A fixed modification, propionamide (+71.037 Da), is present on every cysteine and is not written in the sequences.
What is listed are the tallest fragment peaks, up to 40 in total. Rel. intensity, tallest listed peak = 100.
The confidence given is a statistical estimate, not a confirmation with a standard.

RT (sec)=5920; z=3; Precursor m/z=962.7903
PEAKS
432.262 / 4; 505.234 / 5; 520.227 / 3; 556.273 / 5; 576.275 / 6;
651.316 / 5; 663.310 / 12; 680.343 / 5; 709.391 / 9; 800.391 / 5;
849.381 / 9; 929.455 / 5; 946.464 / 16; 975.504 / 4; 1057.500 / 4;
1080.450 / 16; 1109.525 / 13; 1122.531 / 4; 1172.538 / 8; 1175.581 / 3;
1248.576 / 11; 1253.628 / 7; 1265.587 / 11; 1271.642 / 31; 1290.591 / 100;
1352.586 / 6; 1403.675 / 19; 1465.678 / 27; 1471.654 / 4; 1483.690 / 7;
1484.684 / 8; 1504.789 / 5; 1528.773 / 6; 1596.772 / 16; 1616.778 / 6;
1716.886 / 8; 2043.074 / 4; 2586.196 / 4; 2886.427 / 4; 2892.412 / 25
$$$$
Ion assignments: 505.23 y4, 576.28 y5, 663.31 y6, 849.38 y7, 1080.45 y9, 1290.59 y11, 1403.68 y12, 946.46 b9, 1109.53 b10, 1483.69 b13, 1596.77 b14, 1352.59 b12-H2O, 1465.68 b13-H2O, 1484.68 b13+i
Peptide: QLGENFSGIYCSLLPLGCWSADSQR
Est. probability: 90%
Other candidates: -
Modifications: only the fixed ones; Error: +0.5 ppm; Share of listed intensity explained: 58%; Bond coverage: 9 of 24; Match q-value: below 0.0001; Protein: Acylamino-acid-releasing enzyme (APEH, P13798); Location: 351-375; Precursor neutral mass: 2885.349 Da; Residues whose order the peaks leave open: Q1-I9, C11-L13, P15-L16, G17-C18, D22-R25

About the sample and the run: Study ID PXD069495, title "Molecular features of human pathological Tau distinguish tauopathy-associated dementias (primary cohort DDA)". Sample: Homo sapiens. Experimental condition: material: cerebral cortex; clinical group: Alzheimer disease; extract: sarkosyl-insoluble fraction. The proteins were cleaved with trypsin. Instrument for these spectra: timsTOF Pro.